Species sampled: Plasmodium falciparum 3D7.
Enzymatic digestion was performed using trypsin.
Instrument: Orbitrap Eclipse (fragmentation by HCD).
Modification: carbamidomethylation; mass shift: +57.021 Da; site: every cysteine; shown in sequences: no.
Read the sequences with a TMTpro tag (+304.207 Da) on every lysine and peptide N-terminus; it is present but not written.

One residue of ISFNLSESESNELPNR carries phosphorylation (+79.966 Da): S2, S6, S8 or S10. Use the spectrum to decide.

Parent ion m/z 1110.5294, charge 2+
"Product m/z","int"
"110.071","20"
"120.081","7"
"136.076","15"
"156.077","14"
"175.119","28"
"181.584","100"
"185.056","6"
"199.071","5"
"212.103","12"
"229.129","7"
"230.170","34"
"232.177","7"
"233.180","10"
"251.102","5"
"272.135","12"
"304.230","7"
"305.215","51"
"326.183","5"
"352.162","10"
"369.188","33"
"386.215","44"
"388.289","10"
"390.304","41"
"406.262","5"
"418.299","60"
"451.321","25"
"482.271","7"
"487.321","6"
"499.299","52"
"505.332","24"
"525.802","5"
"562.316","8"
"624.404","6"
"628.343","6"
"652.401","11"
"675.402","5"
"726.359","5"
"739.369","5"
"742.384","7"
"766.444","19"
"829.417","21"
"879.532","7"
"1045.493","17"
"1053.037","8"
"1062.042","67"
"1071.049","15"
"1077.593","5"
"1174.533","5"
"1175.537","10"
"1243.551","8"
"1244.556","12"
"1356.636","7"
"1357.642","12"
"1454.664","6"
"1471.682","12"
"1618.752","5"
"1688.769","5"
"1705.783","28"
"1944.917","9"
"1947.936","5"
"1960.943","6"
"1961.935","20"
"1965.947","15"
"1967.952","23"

The site is S6, that is, ISFNLS[Phospho]ESESNELPNR. Fits S6, not S8: y9 at 1045.493 and y10 at 1174.533. Fits S6, not S2: b2 at 505.332, b3 at 652.401 and b4 at 766.444. With the modification on S6 there is a fit to y7 at 829.417, y9 at 1045.493 and y10 at 1174.533; with it on S10 there is not.

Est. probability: 99%
Ion assignments: imm F (120.081), y1 (175.119), int PN (212.103), y2-17 (272.135), intact tag (305.215), y3-17 (369.188), y3 (386.215), a1 (390.304), b1 (418.299), y4-17 (482.271), b2-18 (487.321), y4 (499.299), b2 (505.332), a3 (624.404), y5 (628.343), b3 (652.401), y6 (742.384), b4 (766.444), y7 (829.417), b5 (879.532), y9 (1045.493), b7-98 (1077.593), y10 (1174.533), y11-98 (1243.551), y12-98 (1356.636)